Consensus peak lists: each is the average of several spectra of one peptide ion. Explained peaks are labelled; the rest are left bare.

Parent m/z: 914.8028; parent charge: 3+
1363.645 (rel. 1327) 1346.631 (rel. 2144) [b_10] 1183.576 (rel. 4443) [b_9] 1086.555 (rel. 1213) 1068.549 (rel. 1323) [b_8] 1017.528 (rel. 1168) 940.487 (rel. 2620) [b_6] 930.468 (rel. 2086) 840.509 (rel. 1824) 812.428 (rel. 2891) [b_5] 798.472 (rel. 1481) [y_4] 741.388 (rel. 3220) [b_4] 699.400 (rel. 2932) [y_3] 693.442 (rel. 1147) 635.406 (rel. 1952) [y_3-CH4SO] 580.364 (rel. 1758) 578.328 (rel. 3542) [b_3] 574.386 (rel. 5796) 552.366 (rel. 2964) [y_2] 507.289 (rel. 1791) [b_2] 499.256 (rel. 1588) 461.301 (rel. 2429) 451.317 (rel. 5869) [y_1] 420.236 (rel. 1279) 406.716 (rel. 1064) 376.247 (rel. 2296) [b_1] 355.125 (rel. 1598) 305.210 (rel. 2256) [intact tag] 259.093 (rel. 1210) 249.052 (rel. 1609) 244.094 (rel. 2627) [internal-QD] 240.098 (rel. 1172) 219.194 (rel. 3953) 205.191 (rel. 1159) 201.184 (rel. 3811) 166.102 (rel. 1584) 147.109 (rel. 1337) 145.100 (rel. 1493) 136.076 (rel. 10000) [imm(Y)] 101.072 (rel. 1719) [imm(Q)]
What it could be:
* (itraq8)-AMAYAQGADYLEQDLVM(ox)TK(itraq8) (99%)
Cleavages seen: 13 of 18 | From protein: Glycerophosphodiester phosphodiesterase, periplasmic (glpQ, P09394) | Protein positions: 52-70 | Species: Escherichia coli | Residues whose order the peaks leave open: G7-A8, L11-L15

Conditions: Origin (species): Escherichia coli. Fragmentation by HCD.